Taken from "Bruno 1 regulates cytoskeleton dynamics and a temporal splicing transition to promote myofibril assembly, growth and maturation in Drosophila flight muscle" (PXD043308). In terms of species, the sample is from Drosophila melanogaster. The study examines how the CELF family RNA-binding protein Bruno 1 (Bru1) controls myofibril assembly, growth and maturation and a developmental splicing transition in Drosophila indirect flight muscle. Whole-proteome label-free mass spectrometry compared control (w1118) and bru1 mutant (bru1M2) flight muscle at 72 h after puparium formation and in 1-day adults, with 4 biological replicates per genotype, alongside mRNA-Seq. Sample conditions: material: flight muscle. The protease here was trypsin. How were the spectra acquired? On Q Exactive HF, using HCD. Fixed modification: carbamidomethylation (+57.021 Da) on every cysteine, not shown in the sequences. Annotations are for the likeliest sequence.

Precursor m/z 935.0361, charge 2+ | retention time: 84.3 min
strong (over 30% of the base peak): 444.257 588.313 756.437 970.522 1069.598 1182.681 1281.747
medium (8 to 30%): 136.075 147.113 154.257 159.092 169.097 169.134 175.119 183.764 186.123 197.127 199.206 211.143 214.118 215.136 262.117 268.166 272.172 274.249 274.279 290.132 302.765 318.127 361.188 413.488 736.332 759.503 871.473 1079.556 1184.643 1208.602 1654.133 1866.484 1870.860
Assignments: 1182.68 y11+; 756.44 y7+; 970.52 y9+; 1281.75 y12+; 1069.60 y10+; 588.31 b5+; 444.26 y4+; 186.12 a2+; 214.12 b2+; 175.12 y1+; 871.47 y8+; 262.12 internal FN; 361.19 b3+
Match: NVFNLVLVVDALQPTAR, probability 99%
Mods: none | Formula: C85H141N23O24 | Mass error: +3.0 ppm | Protein's organism: Drosophila melanogaster | Precursor neutral mass: 1868.058 Da | Residues whose order the peaks leave open: N1-V2, N4-L5, A11-Q13, P14-A16